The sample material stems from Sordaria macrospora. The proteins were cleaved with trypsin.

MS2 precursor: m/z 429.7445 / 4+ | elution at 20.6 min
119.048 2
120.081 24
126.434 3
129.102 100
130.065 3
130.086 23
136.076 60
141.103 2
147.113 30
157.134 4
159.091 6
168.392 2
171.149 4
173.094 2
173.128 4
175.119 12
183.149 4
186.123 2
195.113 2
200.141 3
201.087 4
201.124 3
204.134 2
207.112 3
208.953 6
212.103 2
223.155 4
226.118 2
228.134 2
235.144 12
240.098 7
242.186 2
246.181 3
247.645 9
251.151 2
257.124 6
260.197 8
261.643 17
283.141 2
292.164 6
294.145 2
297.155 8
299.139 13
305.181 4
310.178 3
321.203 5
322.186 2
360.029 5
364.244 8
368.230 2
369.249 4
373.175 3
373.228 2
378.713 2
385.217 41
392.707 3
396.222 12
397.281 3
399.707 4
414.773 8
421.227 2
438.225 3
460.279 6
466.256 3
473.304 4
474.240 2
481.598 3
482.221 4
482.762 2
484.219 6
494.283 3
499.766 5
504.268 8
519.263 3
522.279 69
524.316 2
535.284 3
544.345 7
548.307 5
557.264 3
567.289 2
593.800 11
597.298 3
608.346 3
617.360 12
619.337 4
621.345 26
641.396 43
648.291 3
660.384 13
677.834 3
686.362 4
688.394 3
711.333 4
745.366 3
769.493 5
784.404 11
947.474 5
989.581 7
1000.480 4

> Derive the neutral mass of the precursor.
The neutral mass is 1714.949 Da, from (m/z − 1.00728) × 4.

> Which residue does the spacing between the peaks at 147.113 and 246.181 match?
The residue matching the gap of 99.068 is valine (V), residue mass 99.068.

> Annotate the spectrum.
129.102,y1-H2O
130.086,y1-NH3
136.076,Imm-Y
147.113,y1
173.128,y3²⁺
228.134,int QV
246.181,y2
261.643,b4²⁺
292.164,int YK
297.155,int PAQ
321.203,y6²⁺
385.217,b3
392.707,b6²⁺
396.222,int PAQV
473.304,y4
474.240,b7²⁺
494.283,a4
504.268,b4-H2O
522.279,b4
544.345,y5
548.307,y9²⁺
621.345,b5
641.396,y6
686.362,b11²⁺
769.493,y7
784.404,b6
947.474,b7

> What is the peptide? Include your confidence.
1) RLDHVYYKPAQVVK [near certain]

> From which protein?
Eukaryotic translation initiation factor 3 subunit C (NIP1, A0A8S8ZJD4), residues 450 to 463.

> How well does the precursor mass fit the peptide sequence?
Compared with the calculated m/z (429.7452), the error amounts to -1.7 ppm.

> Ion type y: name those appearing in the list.
y1, y2, y3, y4, y5, y6, y7 and y9.

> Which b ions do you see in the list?
b3, b4, b5, b6, b7 and b11.